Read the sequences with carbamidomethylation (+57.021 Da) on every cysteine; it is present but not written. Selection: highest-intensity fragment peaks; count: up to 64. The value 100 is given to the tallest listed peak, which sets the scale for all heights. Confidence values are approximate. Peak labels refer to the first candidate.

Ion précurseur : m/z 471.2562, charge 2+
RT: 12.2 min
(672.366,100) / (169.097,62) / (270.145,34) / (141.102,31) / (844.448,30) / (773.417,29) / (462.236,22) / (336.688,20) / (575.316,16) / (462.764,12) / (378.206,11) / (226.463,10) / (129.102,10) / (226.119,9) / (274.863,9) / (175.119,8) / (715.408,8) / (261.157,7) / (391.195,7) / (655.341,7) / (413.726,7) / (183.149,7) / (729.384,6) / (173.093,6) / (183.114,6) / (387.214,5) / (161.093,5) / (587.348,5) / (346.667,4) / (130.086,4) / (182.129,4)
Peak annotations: 141.10: a2, 169.10: b2, 173.09: internal AT, 175.12: y1, 270.15: b3, 336.69: y6(2+), 378.21: y7-18(2+), 387.21: y7(2+), 391.20: y3, 413.73: y8-18(2+), 462.24: y4, 575.32: y5, 655.34: y6-17, 672.37: y6, 773.42: y7, 844.45: y8
Call: PATPIASER
Reliability: 0.99
Other contenders: none found
Modifications: none | Formula: C40H68N12O14 | Monoisotopic mass: 940.4978 Da | Share of listed intensity explained: 79% | Residues the ladder does not order: S7-E8

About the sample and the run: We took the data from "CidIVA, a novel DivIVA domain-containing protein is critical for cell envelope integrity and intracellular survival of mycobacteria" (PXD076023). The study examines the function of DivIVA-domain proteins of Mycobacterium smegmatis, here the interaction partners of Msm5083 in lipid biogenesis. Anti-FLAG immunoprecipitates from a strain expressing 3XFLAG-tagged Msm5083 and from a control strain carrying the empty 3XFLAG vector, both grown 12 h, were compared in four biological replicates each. Conditions of this sample: organism: Mycobacterium smegmatis; material: cell lysate immunoprecipitate; treatment: anti-FLAG pull-down; time: 12 h growth. Proteolytic enzyme: trypsin. Instrument: orbitrap, HCD.